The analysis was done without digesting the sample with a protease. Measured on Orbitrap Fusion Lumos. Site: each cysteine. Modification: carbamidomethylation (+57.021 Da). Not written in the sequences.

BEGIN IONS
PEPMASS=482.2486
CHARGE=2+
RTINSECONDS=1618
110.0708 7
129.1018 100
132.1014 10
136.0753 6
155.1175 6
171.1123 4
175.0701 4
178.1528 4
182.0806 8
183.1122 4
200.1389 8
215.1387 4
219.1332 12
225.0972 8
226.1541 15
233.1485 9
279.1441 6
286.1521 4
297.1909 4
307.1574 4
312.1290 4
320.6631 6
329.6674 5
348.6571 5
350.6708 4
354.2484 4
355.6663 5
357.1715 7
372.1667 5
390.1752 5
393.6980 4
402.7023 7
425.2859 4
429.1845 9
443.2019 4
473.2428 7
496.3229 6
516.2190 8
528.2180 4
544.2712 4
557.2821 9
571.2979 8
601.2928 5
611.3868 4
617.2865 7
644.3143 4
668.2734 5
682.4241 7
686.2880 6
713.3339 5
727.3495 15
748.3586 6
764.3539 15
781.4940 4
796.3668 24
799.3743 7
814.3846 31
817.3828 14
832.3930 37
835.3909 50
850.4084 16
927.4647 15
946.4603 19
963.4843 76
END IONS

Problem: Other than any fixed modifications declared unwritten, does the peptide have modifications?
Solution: None to report.

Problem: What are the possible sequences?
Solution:
* KAFSHSSSL: 0.99

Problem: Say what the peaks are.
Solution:
| m/z | ion |
|---|---|
| 110.0708 | H immonium |
| 132.1014 | y1 |
| 183.1122 | b2-NH3 |
| 200.1389 | b2 |
| 219.1332 | y2 |
| 286.1521 | b5^2 |
| 312.1290 | int. SHS |
| 320.6631 | b6-H2O^2 |
| 329.6674 | b6^2 |
| 372.1667 | int. FSH |
| 443.2019 | int. AFSH |
| 473.2428 | prec-H2O^2 |
| 571.2979 | b5 |
| 617.2865 | y6 |
| 727.3495 | b7-H2O |
| 764.3539 | y7 |
| 814.3846 | b8-H2O |
| 817.3828 | y8-H2O |
| 832.3930 | b8 |
| 835.3909 | y8 |
| 963.4843 | prec |

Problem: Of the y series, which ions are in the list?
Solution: y1, y2, y6, y7 and y8.

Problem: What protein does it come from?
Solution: Zinc finger protein 135 (ZNF135, P52742, Homo sapiens), residues 361 to 369 (shared; other genes: 1).

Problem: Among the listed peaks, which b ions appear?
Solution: b2, b5, b6 and b8.

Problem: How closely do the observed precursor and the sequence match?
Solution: theoretical_mz=482.2483; error=+0.5 ppm.